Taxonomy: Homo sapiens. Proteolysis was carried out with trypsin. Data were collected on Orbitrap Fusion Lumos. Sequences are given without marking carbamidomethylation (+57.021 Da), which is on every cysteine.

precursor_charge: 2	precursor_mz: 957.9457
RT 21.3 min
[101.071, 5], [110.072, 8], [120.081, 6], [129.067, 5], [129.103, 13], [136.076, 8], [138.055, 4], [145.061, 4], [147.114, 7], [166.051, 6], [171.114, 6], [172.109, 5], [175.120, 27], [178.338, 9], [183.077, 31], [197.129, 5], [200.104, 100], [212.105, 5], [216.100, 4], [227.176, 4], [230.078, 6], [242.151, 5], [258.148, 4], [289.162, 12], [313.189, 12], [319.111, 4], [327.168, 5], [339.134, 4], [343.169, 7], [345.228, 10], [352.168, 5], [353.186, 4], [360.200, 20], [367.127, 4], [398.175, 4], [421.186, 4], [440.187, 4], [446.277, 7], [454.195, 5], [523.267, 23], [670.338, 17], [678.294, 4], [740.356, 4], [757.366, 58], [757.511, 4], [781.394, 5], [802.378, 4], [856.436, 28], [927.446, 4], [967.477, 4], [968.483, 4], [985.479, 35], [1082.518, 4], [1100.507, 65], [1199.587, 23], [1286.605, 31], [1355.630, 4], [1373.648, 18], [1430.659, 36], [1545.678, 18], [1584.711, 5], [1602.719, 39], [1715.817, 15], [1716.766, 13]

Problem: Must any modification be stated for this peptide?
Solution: Yes, record deamidation on N5.

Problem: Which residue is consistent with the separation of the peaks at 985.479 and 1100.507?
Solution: Delta = 115.028; match: aspartate (D) (residue mass 115.027).

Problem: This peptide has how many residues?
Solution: It contains 18 residues.

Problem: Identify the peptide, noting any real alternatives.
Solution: AQLGN[+0.9840]GSSVDEVSFYANR
Confidence: near certain, 99%
Alternatives: -

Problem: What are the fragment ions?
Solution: 101.071 is imm(Q), 120.081 is imm(F), 136.076 is imm(Y), 145.061 is int GS, 171.114 is int LG, 172.109 is a2, 175.120 is y1, 183.077 is b2-NH3, 200.104 is b2, 230.078 is int GN[+0.9840]G, 242.151 is int QL, 289.162 is y2, 313.189 is b3, 343.169 is y3-NH3, 353.186 is b4-NH3, 360.200 is y3, 398.175 is int SFY, 523.267 is y4, 670.338 is y5, 757.366 is y6, 856.436 is y7, 967.477 is y8-H2O, 968.483 is y8-H2O isotope, 985.479 is y8, 1100.507 is y9, 1199.587 is y10, 1286.605 is y11, 1355.630 is y12-H2O, 1373.648 is y12, 1430.659 is y13, 1545.678 is y14, 1584.711 is y15-H2O, 1602.719 is y15, 1715.817 is y16

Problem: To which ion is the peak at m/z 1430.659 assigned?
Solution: For m/z 1430.659, the assignment is y13: the last 13 residues (GSSVDEVSFYANR), charge 1+.

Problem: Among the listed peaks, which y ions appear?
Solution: y1, y2, y3, y4, y5, y6, y7, y8, y9, y10, y11, y12, y13, y14, y15 and y16.

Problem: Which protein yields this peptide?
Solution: A-kinase anchor protein 3 (AKAP3, O75969), residues 113 to 130.

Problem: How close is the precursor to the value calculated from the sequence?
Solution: The m/z should be 957.9450 in theory, so the error is +0.7 ppm.